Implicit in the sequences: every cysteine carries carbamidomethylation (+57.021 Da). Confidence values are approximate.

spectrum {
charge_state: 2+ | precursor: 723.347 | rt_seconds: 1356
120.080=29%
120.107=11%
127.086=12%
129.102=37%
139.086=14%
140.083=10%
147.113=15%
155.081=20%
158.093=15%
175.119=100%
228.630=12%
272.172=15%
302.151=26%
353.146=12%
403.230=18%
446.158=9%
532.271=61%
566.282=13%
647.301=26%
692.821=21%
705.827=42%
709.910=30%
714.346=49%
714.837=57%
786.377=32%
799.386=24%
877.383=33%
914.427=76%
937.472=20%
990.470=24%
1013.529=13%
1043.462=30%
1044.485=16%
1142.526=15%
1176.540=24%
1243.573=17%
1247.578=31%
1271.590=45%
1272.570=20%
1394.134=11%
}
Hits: {"[+42.0106]-RAGELTEDEVER": "moderate"}
Observed mass: 1444.679 Da
Explained peaks:
- 158.093: y(1)-NH3
- 175.119: y(1)
- 403.230: y(3)
- 532.271: y(4)
- 647.301: y(5)
- 714.346: prec-H2O²⁺
- 714.837: prec-NH3²⁺
- 799.386: b(7)
- 877.383: y(7)
- 914.427: b(8)
- 990.470: y(8)
- 1043.462: b(9)
- 1142.526: b(10)
- 1176.540: y(10)
- 1243.573: a(11)
- 1247.578: y(11)
- 1271.590: b(11)

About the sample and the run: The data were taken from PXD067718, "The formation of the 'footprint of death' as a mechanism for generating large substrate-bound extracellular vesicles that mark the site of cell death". This one is from Homo sapiens. Experimental condition: strain: A431; treatment: BH3-mimetic cocktail (ABT-737 plus S63845); dose: 2.5 µM ABT-737, 0.5 µM S63845. Digested with trypsin. Setup: Orbitrap Eclipse, HCD.